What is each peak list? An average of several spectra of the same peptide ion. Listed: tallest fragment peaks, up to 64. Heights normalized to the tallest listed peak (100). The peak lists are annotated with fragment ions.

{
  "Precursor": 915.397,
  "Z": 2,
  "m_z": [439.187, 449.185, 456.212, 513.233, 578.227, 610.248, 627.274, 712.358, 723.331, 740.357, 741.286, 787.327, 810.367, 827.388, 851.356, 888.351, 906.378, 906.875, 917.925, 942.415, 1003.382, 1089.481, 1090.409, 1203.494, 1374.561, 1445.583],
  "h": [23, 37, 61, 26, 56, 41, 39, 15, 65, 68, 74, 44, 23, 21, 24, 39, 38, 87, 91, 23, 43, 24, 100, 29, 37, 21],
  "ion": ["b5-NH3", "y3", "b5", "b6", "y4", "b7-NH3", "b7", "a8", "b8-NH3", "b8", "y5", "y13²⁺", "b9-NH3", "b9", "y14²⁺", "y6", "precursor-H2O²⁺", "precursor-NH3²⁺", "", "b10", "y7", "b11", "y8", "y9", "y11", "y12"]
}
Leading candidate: AGQQAGNLSDFYENC(cam)R, probability 0.99
Calculated monoisotopic mass: 1828.7799 Da; Bond coverage: 12 of 15

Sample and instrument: The sample under study is from Zea mays. Frag. method: CID.